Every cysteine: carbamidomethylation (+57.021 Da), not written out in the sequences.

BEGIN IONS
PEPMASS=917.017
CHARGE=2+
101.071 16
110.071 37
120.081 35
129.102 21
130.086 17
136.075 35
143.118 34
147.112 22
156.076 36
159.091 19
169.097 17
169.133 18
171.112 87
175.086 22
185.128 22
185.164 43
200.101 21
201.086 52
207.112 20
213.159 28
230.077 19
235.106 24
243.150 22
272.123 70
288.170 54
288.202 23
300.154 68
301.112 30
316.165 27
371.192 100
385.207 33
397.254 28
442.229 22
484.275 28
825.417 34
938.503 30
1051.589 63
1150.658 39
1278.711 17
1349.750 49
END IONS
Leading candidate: VAEAIAQVLLNQADHLK, probability 0.99
Chemical formula: C81H137N23O25
Calculated monoisotopic mass: 1832.0156 Da
Explained intensity: 69%
Observed mass: 1832.019 Da
Fragment matches:
147.112: y1
397.254: y3
825.417: y7
938.503: y8
1051.589: y9
1150.658: y10
1278.711: y11
1349.750: y12
171.112: b2
300.154: b3
371.192: b4
484.275: b5
129.102: y1-H2O
130.086: y1-NH3
143.118: a2
185.128: int. AI
185.164: int. VL-CO
200.101: int. AQ
201.086: int. AE
213.159: int. VL
272.123: int. AEA
385.207: int. AEAI
101.071: Imm-Q
110.071: Imm-H

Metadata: Protein digestion was performed with trypsin. The instrument in this experiment was Q Exactive. Note that fragments of known charge are reported as if singly charged.